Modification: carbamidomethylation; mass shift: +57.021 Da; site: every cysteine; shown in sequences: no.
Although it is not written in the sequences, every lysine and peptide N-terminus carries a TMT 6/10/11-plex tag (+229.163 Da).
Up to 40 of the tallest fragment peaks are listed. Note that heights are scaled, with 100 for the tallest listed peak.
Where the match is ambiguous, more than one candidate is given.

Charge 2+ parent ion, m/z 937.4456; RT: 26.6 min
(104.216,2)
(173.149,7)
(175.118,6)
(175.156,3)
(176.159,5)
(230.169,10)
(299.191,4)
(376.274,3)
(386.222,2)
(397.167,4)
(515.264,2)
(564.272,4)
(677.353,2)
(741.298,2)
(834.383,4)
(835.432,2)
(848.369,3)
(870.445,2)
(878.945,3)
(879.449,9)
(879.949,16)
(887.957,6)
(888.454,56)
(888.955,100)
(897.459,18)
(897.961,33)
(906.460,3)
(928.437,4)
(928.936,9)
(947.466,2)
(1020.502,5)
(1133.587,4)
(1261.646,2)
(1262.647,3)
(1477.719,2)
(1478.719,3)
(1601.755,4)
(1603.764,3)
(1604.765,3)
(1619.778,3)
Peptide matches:
#1 S[Phospho]SEQLNASALSSQSR, 99%
Elemental formula: C69[13C]4H126N22[15N]O32P
Calculated mass: 1872.8781 Da
Mass error: -0.8 ppm
Matched intensity: 64%
Backbone bonds with an ion: 9 of 14
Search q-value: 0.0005
Neutral mass: 1872.877 Da
Marked peaks: 888.955 [precursor-H3PO4++ isotope] | 888.454 [precursor-H3PO4++] | 230.169 [intact tag] | 928.936 [precursor-NH3++] | 175.118 [y1] | 1020.502 [y10] | 397.167 [b1] | 564.272 [y5] | 928.437 [precursor-H2O++] | 1133.587 [y11] | 1478.719 [y14 isotope] | 906.460 [y9] | 1262.647 [y12 isotope] | 741.298 [b4] | 386.222 [b2-H3PO4] | 677.353 [y6] | 835.432 [y8] | 1477.719 [y14] | 1261.646 [y12] | 515.264 [b3-H3PO4] | 870.445 [b6-H3PO4]

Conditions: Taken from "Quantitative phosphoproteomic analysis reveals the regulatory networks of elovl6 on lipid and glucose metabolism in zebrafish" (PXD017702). Organism(s): Danio rerio. Conditions of this sample: material: liver; extract: IMAC phosphopeptide enrichment; tmt mix: wild type and elovl6 knockout livers. Peptides were produced with trypsin as the protease. MS2 spectra: HCD, acquired on Q Exactive Plus.